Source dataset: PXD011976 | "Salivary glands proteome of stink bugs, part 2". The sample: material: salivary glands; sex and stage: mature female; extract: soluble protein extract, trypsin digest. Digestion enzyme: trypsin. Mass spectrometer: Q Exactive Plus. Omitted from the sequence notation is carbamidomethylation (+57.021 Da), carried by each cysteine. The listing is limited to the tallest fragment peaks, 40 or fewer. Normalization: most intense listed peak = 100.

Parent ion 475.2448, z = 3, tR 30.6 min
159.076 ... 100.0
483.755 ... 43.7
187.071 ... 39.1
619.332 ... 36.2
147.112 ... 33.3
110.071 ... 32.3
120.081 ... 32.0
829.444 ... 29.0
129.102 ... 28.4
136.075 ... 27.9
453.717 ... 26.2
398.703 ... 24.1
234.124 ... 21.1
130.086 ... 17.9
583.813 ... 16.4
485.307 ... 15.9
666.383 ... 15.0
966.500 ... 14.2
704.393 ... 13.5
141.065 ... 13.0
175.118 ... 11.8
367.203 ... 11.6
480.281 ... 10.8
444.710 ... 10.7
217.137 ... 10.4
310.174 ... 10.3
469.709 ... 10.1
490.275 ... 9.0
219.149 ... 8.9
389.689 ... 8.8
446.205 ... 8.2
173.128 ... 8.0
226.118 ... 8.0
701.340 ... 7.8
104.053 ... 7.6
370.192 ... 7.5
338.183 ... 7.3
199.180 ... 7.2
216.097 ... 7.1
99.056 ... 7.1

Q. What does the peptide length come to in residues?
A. Length: 13 residues.

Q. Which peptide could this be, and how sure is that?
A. DAASIHYSVLGYK 0.99

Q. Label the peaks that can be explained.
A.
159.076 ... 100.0 a2
483.755 ... 43.7 y8^2+
187.071 ... 39.1 b2
619.332 ... 36.2 y11^2+
147.112 ... 33.3 y1
110.071 ... 32.3 imm. H
120.081 ... 32.0 ?
829.444 ... 29.0 y7
129.102 ... 28.4 y1-H2O
136.075 ... 27.9 imm. Y
453.717 ... 26.2 ?
398.703 ... 24.1 ?
234.124 ... 21.1 ?
130.086 ... 17.9 y1-NH3
583.813 ... 16.4 y10^2+
485.307 ... 15.9 ?
666.383 ... 15.0 y6
966.500 ... 14.2 y8
704.393 ... 13.5 ?
141.065 ... 13.0 ?
175.118 ... 11.8 ?
367.203 ... 11.6 ?
480.281 ... 10.8 y4
444.710 ... 10.7 ?
217.137 ... 10.4 ?
310.174 ... 10.3 y2
469.709 ... 10.1 ?
490.275 ... 9.0 ?
219.149 ... 8.9 ?
389.689 ... 8.8 ?
446.205 ... 8.2 ?
173.128 ... 8.0 ?
226.118 ... 8.0 ?
701.340 ... 7.8 ?
104.053 ... 7.6 ?
370.192 ... 7.5 ?
338.183 ... 7.3 internal-SIH
199.180 ... 7.2 ?
216.097 ... 7.1 ?
99.056 ... 7.1 ?

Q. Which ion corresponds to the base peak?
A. It is a2 at m/z 159.076: the first 2 residues (DA), charge 1+, minus CO.

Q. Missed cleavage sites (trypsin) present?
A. Count: 0.